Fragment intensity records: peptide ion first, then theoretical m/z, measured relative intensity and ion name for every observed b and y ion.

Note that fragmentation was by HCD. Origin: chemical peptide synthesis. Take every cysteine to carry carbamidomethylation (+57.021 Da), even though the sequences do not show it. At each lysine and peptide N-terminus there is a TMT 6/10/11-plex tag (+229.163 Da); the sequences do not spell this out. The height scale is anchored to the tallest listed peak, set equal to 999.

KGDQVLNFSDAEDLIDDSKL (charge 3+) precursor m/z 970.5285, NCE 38
BEGIN PEAKS
294.218[20] "b1^2"
322.728[10] "b2^2"
380.242[999] "b3^2"
444.271[619] "b4^2"
489.360[130] "y2"
493.805[639] "b5^2"
550.347[450] "b6^2"
576.392[480] "y3"
587.428[70] "b1"
607.369[659] "b7^2"
680.903[130] "b8^2"
691.419[210] "y4"
724.419[60] "b9^2"
759.477[160] "b3"
781.933[270] "b10^2"
806.446[320] "y5"
817.451[60] "b11^2"
881.972[40] "b12^2"
887.535[90] "b4"
919.530[170] "y6"
939.486[140] "b13^2"
986.604[90] "b5"
996.028[10] "b14^2"
1032.614[90] "y7"
1099.688[50] "b6"
1147.641[70] "y8"
1213.730[50] "b7"
1276.683[30] "y9"
1347.720[20] "y10"
1360.799[10] "b8"
1462.747[10] "y11"
1549.779[10] "y12"
END PEAKS

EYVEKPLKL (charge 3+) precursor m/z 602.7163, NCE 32
BEGIN PEAKS
350.252[20] "y4^2"
359.213[400] "b1"
489.360[120] "y2"
522.276[130] "b2"
528.881[689] "y5^2"
554.326[999] "b5^2"
593.402[180] "y6^2"
621.345[120] "b3"
642.936[180] "y7^2"
659.395[140] "b7^2"
699.497[549] "y4"
724.468[380] "y8^2"
750.387[220] "b4"
END PEAKS

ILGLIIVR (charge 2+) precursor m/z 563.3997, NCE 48
BEGIN PEAKS
175.119[839] "y1"
274.187[100] "y2"
343.254[330] "b1"
387.271[70] "y3"
456.338[180] "b2"
500.355[60] "y4"
513.360[939] "b3"
613.440[30] "y5"
626.444[999] "b4"
670.461[110] "y6"
739.528[320] "b5"
783.545[160] "y7"
852.612[30] "b6"
END PEAKS

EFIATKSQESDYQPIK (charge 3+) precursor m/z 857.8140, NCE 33
BEGIN PEAKS
293.710[40] "y3^2"
359.213[300] "b1"
376.276[559] "y1"
489.360[70] "y2"
506.281[210] "b2"
574.858[150] "b6^2"
586.413[949] "y3"
618.374[90] "b7^2"
619.365[170] "b3"
682.403[130] "b8^2"
690.402[110] "b4"
714.471[90] "y4"
746.924[290] "b9^2"
790.440[80] "b10^2"
791.450[180] "b5"
847.954[999] "b11^2"
877.534[240] "y5"
890.996[30] "y11^2"
929.485[190] "b12^2"
941.520[70] "y12^2"
977.038[110] "y13^2"
992.561[50] "y6"
993.515[420] "b13^2"
1033.580[70] "y14^2"
1042.041[30] "b14^2"
1079.593[70] "y7"
1098.583[70] "b15^2"
1107.115[130] "y15^2"
1208.636[460] "y8"
1336.695[30] "y9"
END PEAKS

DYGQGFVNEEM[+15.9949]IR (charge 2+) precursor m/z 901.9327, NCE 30
BEGIN PEAKS
175.119[428] "y1"
288.203[143] "y2"
345.197[999] "b1"
435.238[143] "y3"
508.260[285] "b2"
564.281[143] "y4"
565.282[214] "b3"
693.341[428] "b4"
750.362[214] "b5"
897.430[428] "b6"
996.499[285] "b7"
1110.542[214] "b8"
1239.584[214] "b9"
1368.627[143] "b10"
1458.668[143] "y12"
END PEAKS

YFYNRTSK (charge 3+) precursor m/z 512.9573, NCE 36
BEGIN PEAKS
232.158[30] "y2^2"
360.732[100] "y4^2"
376.276[909] "y1"
393.234[460] "b1"
417.753[40] "y5^2"
463.308[999] "y2"
487.258[290] "b5^2"
499.285[170] "y6^2"
537.782[50] "b6^2"
540.302[869] "b2"
564.355[929] "y3"
572.819[430] "y7^2"
581.298[100] "b7^2"
703.365[430] "b3"
817.408[250] "b4"
1144.631[40] "y7"
END PEAKS